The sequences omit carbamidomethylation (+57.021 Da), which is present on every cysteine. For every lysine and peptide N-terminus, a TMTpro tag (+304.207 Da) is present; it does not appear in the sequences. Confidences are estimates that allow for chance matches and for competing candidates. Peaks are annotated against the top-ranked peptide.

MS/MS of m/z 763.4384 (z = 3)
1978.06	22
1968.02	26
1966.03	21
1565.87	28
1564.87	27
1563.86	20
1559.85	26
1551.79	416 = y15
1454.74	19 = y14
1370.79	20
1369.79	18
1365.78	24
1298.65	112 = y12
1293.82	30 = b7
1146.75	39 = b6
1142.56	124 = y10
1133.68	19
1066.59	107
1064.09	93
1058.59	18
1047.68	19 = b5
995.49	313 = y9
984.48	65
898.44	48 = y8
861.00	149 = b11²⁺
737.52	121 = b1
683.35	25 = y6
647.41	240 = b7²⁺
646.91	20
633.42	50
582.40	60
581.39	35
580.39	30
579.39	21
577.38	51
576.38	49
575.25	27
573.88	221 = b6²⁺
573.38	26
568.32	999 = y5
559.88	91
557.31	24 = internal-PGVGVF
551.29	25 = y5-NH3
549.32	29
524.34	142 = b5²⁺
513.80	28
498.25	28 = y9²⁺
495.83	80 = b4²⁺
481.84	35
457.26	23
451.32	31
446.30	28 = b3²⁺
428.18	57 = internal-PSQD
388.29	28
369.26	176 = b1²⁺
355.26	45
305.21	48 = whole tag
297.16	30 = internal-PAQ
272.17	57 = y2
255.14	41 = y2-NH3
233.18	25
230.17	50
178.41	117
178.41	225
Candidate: KPGVGVFPSQDPAQPR 99%
Chemical formula: C91[13C]14H168N24[15N]4O28
Calculated monoisotopic mass: 2287.2934 Da
Share of listed intensity explained: 69%
Cleavages seen: 11 of 15
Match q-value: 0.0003
Order not shown by the fragments: S9-Q10, P12-Q14, P15-R16

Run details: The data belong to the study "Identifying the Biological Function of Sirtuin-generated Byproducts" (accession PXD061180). Sample origin: Homo sapiens. Sample details: strain: HCT116; material: cell lysate; extract: soluble fraction after 48-58 °C heat gradient; multiplexed treatments: water control, O-acetyl-ADP-ribose, ADP-ribose, nicotinamide, NAD, AMP (1 mM each). Cleaved with trypsin. The fragmentation method was HCD, and the measurements were made on Orbitrap Fusion Lumos.